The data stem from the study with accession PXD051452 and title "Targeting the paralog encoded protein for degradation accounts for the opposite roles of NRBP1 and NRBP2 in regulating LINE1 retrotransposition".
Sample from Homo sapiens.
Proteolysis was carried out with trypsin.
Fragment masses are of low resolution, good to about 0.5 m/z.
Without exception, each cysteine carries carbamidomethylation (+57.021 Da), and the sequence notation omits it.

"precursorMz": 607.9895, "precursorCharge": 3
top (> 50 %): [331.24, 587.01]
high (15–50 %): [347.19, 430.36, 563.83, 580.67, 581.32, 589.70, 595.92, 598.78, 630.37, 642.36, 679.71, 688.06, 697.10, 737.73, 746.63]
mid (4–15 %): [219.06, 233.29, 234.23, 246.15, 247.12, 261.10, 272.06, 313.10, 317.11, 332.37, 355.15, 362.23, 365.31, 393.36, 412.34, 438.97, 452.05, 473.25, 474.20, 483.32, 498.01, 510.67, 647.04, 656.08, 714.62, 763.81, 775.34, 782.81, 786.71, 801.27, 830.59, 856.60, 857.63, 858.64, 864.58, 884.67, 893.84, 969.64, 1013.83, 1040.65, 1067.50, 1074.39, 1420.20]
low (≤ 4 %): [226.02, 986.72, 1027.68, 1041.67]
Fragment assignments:
  234.23 y_2
  331.24 y_3
  412.34 y_4-H2O
  430.36 y_4
  474.20 b_8-H2O++
  483.32 b_8++
  498.01 b_13+++
  581.32 y_11++
  642.36 y_6
  688.06 b_12-H2O++
  697.10 b_12++
  737.73 b_13-H2O++
  746.63 b_13++
  857.63 y_8
  858.64 y_8 isotope
  864.58 b_7
Top candidate: [Acetyl]-RGDKYMATSQVLVPSK (leaning)
Neutral mass: 1820.947 Da